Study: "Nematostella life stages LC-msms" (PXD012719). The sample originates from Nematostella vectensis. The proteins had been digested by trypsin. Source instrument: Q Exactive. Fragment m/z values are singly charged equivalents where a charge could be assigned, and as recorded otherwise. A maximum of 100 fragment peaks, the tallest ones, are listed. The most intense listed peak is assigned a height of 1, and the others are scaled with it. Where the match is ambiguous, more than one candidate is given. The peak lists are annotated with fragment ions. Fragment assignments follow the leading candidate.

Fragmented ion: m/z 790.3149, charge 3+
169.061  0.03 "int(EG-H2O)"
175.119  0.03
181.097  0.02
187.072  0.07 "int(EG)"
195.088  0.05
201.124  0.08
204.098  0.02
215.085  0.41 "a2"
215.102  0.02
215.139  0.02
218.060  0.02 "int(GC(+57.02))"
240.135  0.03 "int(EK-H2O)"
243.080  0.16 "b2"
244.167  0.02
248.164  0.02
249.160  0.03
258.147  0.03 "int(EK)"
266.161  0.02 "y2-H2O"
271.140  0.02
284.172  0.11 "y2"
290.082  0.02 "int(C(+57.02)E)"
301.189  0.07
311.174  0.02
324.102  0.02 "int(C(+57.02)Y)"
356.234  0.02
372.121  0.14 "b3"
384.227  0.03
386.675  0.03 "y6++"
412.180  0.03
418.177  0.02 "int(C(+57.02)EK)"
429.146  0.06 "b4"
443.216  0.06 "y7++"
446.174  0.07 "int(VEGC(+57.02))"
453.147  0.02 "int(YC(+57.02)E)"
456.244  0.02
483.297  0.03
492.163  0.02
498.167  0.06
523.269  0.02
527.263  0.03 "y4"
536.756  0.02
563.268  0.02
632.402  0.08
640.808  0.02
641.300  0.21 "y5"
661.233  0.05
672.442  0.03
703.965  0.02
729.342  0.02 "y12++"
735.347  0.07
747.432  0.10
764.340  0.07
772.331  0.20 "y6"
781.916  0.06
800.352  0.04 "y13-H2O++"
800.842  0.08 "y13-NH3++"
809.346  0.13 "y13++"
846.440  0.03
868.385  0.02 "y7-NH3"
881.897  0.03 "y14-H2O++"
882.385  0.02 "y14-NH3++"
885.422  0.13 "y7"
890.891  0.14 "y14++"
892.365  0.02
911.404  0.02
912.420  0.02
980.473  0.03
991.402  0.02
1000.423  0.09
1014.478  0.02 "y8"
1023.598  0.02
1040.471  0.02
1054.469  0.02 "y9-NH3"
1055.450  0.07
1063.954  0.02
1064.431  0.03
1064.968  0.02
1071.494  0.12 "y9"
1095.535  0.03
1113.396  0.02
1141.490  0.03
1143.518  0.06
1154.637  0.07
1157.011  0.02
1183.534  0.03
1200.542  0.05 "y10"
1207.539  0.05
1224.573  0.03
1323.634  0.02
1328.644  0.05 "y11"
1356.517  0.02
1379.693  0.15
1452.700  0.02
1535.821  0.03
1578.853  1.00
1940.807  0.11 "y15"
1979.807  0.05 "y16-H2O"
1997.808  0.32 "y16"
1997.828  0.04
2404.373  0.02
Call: C(+39.99)VEGC(+57.02)YC(+57.02)EKEGELMNNEHK - 75%
Precursor neutral mass: 2367.923 Da